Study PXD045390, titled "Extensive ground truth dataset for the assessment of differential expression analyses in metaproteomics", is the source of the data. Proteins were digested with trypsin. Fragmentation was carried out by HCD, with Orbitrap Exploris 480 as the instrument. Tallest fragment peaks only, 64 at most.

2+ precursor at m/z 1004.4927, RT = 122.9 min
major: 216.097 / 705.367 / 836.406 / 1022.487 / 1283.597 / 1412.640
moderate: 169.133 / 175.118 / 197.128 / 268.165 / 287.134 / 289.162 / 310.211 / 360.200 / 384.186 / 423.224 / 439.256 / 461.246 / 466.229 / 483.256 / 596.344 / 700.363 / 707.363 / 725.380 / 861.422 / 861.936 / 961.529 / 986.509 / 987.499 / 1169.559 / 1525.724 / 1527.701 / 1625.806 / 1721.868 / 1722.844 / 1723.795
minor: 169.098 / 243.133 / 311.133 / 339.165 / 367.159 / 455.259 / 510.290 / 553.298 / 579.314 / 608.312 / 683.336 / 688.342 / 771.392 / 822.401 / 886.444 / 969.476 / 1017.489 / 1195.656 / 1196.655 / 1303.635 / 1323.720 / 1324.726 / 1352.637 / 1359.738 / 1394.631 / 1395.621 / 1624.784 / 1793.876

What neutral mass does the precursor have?
A neutral mass of 2006.971 Da follows from (m/z − 1.00728) × 2.

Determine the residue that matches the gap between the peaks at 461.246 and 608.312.
For a gap of 147.066, the match is phenylalanine (F), with residue mass 147.068.

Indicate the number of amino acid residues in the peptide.
It has 17 residues.

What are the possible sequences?
TNAPVLENFWMPFTANR
Certainty: 0.99

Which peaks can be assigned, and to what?
705.367: y_6, 1022.487: y_8, 836.406: y_7, 1283.597: y_10, 216.097: b_2, 1412.640: y_11, 1525.724: y_12, 287.134: b_3, 1169.559: y_9, 169.133: PV-CO internal, 197.128: PV internal, 1721.868: y_14, 439.256: PVLE internal, 310.211: PVL internal, 483.256: b_5, 461.246: y_4, 360.200: y_3, 596.344: b_6, 861.422: y_14++, 289.162: y_2, 268.165: APV internal, 175.118: y_1, 700.363: PVLENF internal, 384.186: b_4, 986.509: b_9, 707.363: b_7-H2O, 466.229: b_5-NH3, 725.380: b_7, 688.342: y_6-NH3, 822.401: b_8-NH3, 1395.621: y_11-NH3, 969.476: b_9-NH3, 553.298: PVLEN internal, 579.314: b_6-NH3, 1624.784: y_13, 169.098: AP internal, 1303.635: b_11, 608.312: y_5, 367.159: b_4-NH3, 455.259: a_5, 243.133: LE internal, 1394.631: y_11-H2O